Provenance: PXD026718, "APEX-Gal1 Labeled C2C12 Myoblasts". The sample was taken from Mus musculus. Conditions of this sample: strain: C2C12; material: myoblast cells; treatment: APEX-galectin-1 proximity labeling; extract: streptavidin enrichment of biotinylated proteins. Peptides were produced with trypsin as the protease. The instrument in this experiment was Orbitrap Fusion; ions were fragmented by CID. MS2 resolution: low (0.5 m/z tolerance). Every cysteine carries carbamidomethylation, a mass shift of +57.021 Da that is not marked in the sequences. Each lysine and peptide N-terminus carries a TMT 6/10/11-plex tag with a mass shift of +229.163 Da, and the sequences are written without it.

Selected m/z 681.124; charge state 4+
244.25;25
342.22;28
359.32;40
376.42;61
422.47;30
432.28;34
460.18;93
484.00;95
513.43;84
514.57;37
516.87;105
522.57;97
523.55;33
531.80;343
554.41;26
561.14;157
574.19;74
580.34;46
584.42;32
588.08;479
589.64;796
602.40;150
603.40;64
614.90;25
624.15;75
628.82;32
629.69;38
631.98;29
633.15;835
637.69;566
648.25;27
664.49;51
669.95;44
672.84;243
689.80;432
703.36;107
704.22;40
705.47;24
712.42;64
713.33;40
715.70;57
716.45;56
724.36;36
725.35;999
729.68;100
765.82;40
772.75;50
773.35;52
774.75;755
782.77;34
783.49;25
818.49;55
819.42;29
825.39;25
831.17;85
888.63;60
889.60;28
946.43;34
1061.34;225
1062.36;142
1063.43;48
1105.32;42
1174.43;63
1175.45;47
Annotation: 376.42 (y(1) +K); 1061.34 (y(7)); 712.42 (b(4)); 825.39 (b(5) +I); 831.17 (b(12)²⁺); 588.08 (b(8)²⁺ or y(8)²⁺); 774.75 (y(11)²⁺ or b(11)²⁺); 1062.36 (y(7) isotope)
Rank 1: FHVVITTFEMILADCPELK (prob. 45%); or FHVVLTTFEMILADCPELK (prob. 45%)
The sequence fits with Ile and with Leu.